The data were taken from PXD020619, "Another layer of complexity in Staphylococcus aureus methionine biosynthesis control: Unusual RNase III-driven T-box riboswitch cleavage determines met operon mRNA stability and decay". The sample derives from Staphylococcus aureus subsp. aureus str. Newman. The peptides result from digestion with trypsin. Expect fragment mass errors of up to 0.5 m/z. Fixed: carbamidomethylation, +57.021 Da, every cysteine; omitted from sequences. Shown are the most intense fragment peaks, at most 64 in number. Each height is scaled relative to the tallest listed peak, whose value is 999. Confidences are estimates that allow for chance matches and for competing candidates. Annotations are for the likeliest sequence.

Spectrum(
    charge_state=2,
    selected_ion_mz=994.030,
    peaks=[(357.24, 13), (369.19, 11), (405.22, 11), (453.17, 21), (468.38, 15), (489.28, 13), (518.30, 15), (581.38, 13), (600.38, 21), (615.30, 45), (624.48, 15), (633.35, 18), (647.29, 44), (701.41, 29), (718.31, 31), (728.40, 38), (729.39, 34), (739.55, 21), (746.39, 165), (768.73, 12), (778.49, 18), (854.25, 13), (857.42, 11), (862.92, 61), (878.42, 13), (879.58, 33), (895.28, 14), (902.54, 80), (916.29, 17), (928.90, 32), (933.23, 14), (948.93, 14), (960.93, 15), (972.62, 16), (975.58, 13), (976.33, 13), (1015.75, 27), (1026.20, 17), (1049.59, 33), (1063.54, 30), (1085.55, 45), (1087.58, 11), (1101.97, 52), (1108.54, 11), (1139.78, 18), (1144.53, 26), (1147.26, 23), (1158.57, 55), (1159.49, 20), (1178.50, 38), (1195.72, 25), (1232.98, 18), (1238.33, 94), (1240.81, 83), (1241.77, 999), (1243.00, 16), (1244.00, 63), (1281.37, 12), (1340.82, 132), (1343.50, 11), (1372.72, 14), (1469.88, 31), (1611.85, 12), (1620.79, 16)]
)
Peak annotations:
| m/z | ion |
|---|---|
| 624.48 | y6 |
| 739.55 | y7 +D |
| 902.54 | y8 +Y |
| 1015.75 | y9 +I |
| 1144.53 | y10 +E |
| 1241.77 | y11 +P |
| 1340.82 | y12 +V |
| 1469.88 | y13 +E |
| 647.29 | b5 |
| 746.39 | b6 +V |
| 1085.55 | b9 +PEI |
| 1620.79 | b14 |
| 728.40 | b6-H2O |
| 718.31 | a6 |
Call: LFEQEVPEIYDGTVIVK(+8)
Estimated probability: 99%
Theoretical neutral mass: 1986.0441 Da
Protein: Transcription termination/antitermination protein NusA (nusA, A0A0H3K8E2)
Protein positions: 208-224
Taxon: Staphylococcus aureus
Order not fixed by the main ion series: L1-Q4, G12-V14, I15-K17